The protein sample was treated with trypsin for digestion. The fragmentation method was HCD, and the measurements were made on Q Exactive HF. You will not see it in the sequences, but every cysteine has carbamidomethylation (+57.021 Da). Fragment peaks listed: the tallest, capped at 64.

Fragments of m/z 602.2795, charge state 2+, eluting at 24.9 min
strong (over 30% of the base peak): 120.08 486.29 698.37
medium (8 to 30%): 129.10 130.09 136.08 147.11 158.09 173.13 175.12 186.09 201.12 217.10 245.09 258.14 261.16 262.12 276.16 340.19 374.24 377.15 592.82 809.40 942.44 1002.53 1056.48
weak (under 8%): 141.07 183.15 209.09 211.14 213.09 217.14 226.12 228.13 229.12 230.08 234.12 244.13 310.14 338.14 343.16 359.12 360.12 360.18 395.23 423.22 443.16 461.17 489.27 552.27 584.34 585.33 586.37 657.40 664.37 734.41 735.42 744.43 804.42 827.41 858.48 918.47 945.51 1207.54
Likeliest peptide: FNDEPDPIEK (near certain, 99%)
PTMs: none
Formula: C53H78N12O20
Mass error: -0.9 ppm
Explained intensity: 60%
Bonds covered: 7 of 9
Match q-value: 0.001
Measured neutral mass: 1202.544 Da
Order not shown by the fragments: P5-D6, P7-I8
Identified fragments: 120.08 imm(F) | 129.10 y1-H2O | 130.09 y1-NH3 | 147.11 y1 | 183.15 int. PI-CO | 211.14 int. PI | 213.09 int. PD | 230.08 int. ND | 234.12 a2 | 245.09 b2-NH3 | 258.14 y2-H2O | 262.12 b2 | 276.16 y2 | 310.14 int. PDP | 340.19 int. PIE | 360.12 b3-NH3 | 377.15 b3 | 423.22 int. PDPI | 486.29 y4 | 552.27 int. PDPIE | 698.37 y6 | 809.40 y7-H2O | 827.41 y7 | 942.44 y8 | 1056.48 y9